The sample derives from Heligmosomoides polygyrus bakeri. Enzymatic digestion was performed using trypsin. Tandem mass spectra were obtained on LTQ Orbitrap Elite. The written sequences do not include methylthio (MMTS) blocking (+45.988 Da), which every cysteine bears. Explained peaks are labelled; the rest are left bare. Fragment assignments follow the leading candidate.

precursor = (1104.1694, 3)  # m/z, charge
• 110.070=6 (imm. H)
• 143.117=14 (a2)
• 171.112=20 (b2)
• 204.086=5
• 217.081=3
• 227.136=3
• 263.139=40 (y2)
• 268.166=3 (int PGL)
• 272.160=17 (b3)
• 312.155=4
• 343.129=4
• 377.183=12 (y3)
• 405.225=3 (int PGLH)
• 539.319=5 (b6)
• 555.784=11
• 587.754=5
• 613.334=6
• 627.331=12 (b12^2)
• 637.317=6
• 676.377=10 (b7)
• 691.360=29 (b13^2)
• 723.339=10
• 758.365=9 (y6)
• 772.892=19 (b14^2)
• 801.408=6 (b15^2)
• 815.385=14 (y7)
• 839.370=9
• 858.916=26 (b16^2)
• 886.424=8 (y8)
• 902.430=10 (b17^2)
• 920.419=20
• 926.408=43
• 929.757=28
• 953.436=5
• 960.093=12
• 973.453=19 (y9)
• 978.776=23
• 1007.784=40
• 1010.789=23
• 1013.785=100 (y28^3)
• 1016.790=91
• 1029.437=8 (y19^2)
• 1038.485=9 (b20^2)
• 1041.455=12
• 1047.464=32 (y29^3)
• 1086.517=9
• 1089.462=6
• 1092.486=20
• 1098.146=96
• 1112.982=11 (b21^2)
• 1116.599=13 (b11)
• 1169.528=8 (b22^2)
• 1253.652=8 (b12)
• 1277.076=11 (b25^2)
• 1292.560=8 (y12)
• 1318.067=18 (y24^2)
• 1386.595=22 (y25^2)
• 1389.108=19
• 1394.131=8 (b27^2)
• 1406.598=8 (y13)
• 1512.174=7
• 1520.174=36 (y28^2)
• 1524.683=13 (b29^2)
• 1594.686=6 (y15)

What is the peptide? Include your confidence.
GLTPGLHGFHVHQYGDSTNGCISAGPHFNPF [99%]